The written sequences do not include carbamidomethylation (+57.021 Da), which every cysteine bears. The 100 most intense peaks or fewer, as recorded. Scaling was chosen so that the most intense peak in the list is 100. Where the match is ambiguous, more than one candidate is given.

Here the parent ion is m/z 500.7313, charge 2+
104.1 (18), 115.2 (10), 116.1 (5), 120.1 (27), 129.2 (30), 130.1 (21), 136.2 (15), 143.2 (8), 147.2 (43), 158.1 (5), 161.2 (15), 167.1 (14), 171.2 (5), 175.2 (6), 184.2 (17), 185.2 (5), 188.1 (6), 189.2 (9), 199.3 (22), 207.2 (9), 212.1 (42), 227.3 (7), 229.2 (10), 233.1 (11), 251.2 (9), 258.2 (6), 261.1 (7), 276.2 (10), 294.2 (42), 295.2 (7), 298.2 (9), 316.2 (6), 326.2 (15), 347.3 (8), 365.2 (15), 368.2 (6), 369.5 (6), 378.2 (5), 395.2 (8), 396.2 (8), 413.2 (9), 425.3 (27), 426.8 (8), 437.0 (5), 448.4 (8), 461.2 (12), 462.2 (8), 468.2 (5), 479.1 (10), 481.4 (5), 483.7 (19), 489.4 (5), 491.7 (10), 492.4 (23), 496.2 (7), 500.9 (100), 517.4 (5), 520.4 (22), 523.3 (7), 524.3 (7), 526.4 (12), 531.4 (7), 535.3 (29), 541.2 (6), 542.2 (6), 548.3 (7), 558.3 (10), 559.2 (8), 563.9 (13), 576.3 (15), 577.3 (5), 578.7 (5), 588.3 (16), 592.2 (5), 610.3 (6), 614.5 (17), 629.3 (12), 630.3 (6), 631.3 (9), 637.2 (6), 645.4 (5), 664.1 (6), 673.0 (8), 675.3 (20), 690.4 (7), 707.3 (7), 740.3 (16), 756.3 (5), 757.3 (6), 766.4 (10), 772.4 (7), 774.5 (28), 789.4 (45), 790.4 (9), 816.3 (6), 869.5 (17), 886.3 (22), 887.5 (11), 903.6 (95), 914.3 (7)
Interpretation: PNNSYMFK
Conf.: 99%
Other candidates: n/a
Share of listed intensity explained: 40%
Cleavages seen: 7 of 7
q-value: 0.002
Observed mass: 999.448 Da
Residues the ladder does not order: none
Fragment assignments: 104.1 -> immonium M; 120.1 -> immonium F; 129.2 -> y1-H2O; 136.2 -> immonium Y; 147.2 -> y1; 184.2 -> a2; 212.1 -> b2; 276.2 -> y2-H2O; 294.2 -> y2; 298.2 -> a3; 326.2 -> b3; 395.2 -> b4-H2O or y6++; 413.2 -> b4; 425.3 -> y3; 491.7 -> p-H2O++; 558.3 -> b5-H2O; 576.3 -> b5; 577.3 -> b5 M+1; 588.3 -> y4; 675.3 -> y5; 707.3 -> b6; 772.4 -> y6-NH3; 789.4 -> y6; 790.4 -> y6 M+1; 903.6 -> y7

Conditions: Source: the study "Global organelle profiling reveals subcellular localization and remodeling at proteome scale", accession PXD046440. Species in the dataset: Homo sapiens and Human coronavirus OC43. Conditions of this sample: strain: HEK293; material: cells. Proteolysis: trypsin. Mass spectrometer Orbitrap Fusion Lumos, fragmentation HCD. The fragment scans are low resolution (about ±0.5 m/z).